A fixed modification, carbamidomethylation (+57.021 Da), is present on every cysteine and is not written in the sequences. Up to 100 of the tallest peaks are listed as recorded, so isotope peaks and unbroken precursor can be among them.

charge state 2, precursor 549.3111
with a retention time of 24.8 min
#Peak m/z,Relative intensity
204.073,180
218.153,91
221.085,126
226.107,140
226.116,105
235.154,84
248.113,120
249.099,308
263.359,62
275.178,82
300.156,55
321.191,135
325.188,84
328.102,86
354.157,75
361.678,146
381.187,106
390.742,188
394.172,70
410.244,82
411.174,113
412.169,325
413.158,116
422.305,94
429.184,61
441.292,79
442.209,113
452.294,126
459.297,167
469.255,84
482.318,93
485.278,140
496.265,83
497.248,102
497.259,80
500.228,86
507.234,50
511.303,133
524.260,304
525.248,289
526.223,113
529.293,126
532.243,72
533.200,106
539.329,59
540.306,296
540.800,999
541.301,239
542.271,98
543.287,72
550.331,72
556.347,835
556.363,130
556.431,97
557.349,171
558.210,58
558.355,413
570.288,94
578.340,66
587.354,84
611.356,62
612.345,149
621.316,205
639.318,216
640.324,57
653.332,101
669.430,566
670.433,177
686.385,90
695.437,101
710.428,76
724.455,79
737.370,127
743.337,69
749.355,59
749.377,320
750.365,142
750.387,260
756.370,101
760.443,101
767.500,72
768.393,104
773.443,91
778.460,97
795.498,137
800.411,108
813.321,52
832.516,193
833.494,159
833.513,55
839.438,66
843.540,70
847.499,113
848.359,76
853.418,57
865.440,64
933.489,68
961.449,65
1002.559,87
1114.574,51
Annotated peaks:
218.153	y2
226.116	internal PQ
248.113	b2-H2O
249.099	b2-NH3
411.174	b3-H2O
412.169	b3-NH3
429.184	b3
459.297	y4
485.278	y8^2
524.260	b4-H2O
525.248	b4-NH3
539.329	y5-NH3
540.306	prec-H2O^2
540.800	prec-NH3^2
541.301	prec-NH3^2 M+1
542.271	b4
556.347	y5
557.349	y5 M+1
621.316	b5-H2O
639.318	b5
640.324	b5 M+1
669.430	y6
670.433	y6 M+1
749.377	b6-H2O
750.365	b6-NH3
750.387	b6-H2O M+1
933.489	b8-H2O
Best match: QHYLPQLAK, 0.95
Modifications: none
Calculated monoisotopic mass: 1096.6029 Da
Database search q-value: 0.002
Protein: Short/branched chain specific acyl-CoA dehydrogenase, mitochondrial (EDS130_LOCUS19562, A0A814NEY7)
Precursor neutral mass: 1096.608 Da
Stretches of unproven order: H2-Y3, Q6-L7, A8-K9

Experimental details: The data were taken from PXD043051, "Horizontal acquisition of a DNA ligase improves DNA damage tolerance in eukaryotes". Species: Adineta vaga. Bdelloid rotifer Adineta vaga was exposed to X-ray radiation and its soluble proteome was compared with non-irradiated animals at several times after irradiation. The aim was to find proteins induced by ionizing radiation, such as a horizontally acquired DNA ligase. Experimental condition: material: whole animal soluble protein extract. Enzyme used for proteolysis: trypsin. Run on timsTOF Pro.